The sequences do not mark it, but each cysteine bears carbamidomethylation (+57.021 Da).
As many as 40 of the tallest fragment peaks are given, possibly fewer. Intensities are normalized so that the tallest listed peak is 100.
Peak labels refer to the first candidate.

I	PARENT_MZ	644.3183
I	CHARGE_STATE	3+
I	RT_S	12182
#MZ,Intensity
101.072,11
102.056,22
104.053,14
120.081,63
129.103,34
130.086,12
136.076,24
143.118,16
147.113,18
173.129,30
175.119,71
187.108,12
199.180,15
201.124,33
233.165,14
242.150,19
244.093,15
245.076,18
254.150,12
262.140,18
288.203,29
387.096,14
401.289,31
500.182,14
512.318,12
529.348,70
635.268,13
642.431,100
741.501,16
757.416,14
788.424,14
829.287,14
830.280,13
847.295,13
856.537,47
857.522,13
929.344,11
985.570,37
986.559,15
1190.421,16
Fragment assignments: 175.119 y1 +R, 288.203 y2 +L, 401.289 y3 +L, 529.348 y4 +Q, 642.431 y5 +L, 741.501 y6 +V, 856.537 y7 +D, 985.570 y8 +E, 244.093 b3 +AGN(deam), 847.295 b9, 512.318 y4-NH3, 829.287 b9-H2O, 830.280 b9-NH3, 929.344 b10-NH3, 101.072 a2, 242.150 internal LQ, 245.076 internal ED, 102.056 imm(E)
Peptide: AGN(deam)GQNSCGVEDVLQLLR
Confidence: 0.95
Molecular formula: C78H131N25O30S; Calculated mass: 1929.9214 Da; Error: +6.0 ppm; Bond coverage: 10 of 17; Protein: E3 ubiquitin-protein ligase HECTD1 (HECTD1, Q9ULT8); Residues: 1988-2005; Neutral mass: 1929.933 Da

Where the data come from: Sample: Homo sapiens. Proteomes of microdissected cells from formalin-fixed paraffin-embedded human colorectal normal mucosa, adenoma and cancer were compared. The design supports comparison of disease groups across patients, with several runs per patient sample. Experimental condition: material: colorectal tissue, microdissected cells (FFPE); clinical group: adenoma. The protease here was trypsin. Precursor fragmentation: HCD.